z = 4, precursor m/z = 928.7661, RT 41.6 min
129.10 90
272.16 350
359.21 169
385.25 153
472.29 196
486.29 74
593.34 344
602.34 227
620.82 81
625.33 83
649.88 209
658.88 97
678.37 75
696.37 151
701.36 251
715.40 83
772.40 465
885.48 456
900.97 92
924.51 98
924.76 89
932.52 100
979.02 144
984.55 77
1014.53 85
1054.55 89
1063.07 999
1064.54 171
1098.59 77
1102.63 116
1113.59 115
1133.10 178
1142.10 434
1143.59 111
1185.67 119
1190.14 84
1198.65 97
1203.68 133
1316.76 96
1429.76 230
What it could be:
  TGIITFKGNGLTLLGTPAGVGDKAPSFNVLANDLSPR: very high
Modified residues: none
Explained intensity: 86%
Bond coverage: 21 of 36
Protein match: Thiol peroxidase (tpX, Q72CQ5)
Residues: 6-42
Taxon: Nitratidesulfovibrio vulgaris
Residues the ladder does not order: T1-I3, F6-N9, G10-L11, G19-V20, G21-A24, P25-F27, N32-D33, S35-R37
Fragment annotation:
129.10 90 unassigned
272.16 350 b3
359.21 169 y3
385.25 153 b4
472.29 196 y4
486.29 74 b5
593.34 344 b12-H2O^2
602.34 227 b12^2
620.82 81 unassigned
625.33 83 unassigned
649.88 209 b13-H2O^2
658.88 97 b13^2
678.37 75 unassigned
696.37 151 unassigned
701.36 251 y6
715.40 83 unassigned
772.40 465 y7
885.48 456 y8
900.97 92 y17^2
924.51 98 parent-NH3^4
924.76 89 parent-NH3^4 13C
932.52 100 b9
979.02 144 y19^2
984.55 77 y9
1014.53 85 y20^2
1054.55 89 y21-NH3^2
1063.07 999 y21^2
1064.54 171 unassigned
1098.59 77 y10
1102.63 116 b11
1113.59 115 y22^2
1133.10 178 unassigned
1142.10 434 y23^2
1143.59 111 unassigned
1185.67 119 b12-H2O
1190.14 84 y24-NH3^2
1198.65 97 y24^2
1203.68 133 b12
1316.76 96 b13
1429.76 230 y13

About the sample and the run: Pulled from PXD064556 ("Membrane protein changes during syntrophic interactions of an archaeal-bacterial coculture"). Species listed for the study: Nitratidesulfovibrio vulgaris str. Hildenborough and Methanococcus maripaludis S2. The sample: material: whole cells; medium: CCMA medium, anaerobic, 37 °C; time: stationary phase. Digestion protease: trypsin. Mass spectrometer: Orbitrap Exploris 480. Fragmentation method: HCD.